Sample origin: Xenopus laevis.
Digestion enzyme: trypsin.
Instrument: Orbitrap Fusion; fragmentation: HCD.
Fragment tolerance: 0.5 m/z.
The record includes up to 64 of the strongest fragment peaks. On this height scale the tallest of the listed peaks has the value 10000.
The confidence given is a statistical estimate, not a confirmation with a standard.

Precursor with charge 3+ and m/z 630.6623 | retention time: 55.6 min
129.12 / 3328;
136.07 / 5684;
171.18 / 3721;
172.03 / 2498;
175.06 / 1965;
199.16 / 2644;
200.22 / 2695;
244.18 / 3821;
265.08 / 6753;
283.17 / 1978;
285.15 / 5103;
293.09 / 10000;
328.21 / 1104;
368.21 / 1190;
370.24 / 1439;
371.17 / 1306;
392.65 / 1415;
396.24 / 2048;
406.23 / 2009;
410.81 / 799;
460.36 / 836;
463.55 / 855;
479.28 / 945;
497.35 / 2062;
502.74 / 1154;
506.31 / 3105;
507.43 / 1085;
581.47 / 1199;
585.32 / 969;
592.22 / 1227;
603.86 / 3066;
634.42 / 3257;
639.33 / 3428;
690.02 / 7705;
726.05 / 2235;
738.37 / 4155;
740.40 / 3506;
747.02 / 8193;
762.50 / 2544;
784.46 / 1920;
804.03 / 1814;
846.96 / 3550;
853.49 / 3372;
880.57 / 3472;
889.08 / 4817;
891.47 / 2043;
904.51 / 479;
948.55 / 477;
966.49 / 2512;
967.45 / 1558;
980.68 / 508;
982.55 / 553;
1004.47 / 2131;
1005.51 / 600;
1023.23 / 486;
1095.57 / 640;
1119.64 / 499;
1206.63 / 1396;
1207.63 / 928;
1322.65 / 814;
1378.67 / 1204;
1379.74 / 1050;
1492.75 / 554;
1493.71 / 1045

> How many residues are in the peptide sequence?
It contains 17 residues.

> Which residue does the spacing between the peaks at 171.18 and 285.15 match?
The spacing comes out at 113.97. That corresponds to asparagine (N), residue mass 114.04.

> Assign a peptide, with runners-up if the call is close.
IGNINGDSDLEKQFLAR
Conf.: very high, 99%

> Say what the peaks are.
| m/z | ion |
|---|---|
| 175.06 | y1 |
| 506.31 | y4 |
| 634.42 | y5 |
| 762.50 | y6 |
| 891.47 | y7 |
| 1004.47 | y8 |
| 502.74 | y8++ |
| 1119.64 | y9 |
| 1206.63 | y10 |
| 603.86 | y10++ |
| 1378.67 | y12 |
| 690.02 | y12++ |
| 460.36 | y12+++ |
| 1492.75 | y13 |
| 747.02 | y13++ |
| 889.08 | y16++ |
| 171.18 | b2 |
| 285.15 | b3 |
| 982.55 | b10-NH3 |
| 370.24 | a4 |
| 507.43 | y4 M+1 |
| 1005.51 | y8 M+1 |
| 1207.63 | y10 M+1 |
| 1379.74 | y12 M+1 |

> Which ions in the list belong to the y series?
y1, y4, y5, y6, y7, y8, y9, y10, y12, y13 and y16.

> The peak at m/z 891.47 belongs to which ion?
What appears at m/z 891.47 is y7, namely the last 7 residues (EKQFLAR), charge 1+.